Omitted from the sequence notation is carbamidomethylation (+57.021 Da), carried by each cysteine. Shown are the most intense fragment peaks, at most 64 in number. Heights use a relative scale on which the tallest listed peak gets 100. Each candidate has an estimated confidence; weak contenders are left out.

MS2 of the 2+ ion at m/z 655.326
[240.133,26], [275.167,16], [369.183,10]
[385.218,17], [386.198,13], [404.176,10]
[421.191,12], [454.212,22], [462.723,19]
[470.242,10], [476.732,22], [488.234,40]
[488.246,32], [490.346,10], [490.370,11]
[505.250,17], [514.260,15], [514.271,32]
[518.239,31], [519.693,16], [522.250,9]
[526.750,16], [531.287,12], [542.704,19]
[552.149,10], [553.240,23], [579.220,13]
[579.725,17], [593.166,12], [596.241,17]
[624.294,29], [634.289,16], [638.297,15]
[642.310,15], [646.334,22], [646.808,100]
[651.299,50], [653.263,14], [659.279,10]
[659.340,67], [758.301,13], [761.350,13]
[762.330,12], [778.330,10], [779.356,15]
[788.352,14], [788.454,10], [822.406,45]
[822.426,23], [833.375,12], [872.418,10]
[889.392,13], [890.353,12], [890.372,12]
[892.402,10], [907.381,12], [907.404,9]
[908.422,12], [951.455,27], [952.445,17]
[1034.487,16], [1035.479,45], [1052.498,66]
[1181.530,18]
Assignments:
275.167,y2 +QK
531.287,y4 +QQ
659.340,y5 +Q
822.406,y6 +Y
951.455,y7 +E
1052.498,y8 +T
526.750,y8^2
1181.530,y9 +E
488.234,b4
651.299,b5 +Y
779.356,b6 +Q
907.404,b7 +Q
454.212,b7^2
1035.479,b8 +Q
518.239,b8^2
385.218,y3-H2O
386.198,y3-NH3
514.260,y4-NH3
642.310,y5-NH3
1034.487,y8-H2O
240.133,b2-H2O
761.350,b6-H2O
762.330,b6-NH3
889.392,b7-H2O
890.372,b7-NH3
646.808,parent-NH3^2
Best hit: KETEYQQQQK
Posterior probability: 0.99
Elemental formula: C55H88N16O21
Intensity explained: 56%
Backbone bonds with an ion: 8 of 9
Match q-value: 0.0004
Organism: Pichia kluyveri
Precursor neutral mass: 1308.637 Da
Residues whose order the peaks leave open: Q9-K10

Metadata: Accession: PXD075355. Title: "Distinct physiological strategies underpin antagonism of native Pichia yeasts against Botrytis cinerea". The study covers Pichia kudriavzevii and Pichia kluyveri. Experimental condition: material: cells from culture; treatment: mono-culture. Proteins were subjected to digestion with trypsin. MS used: timsTOF Pro.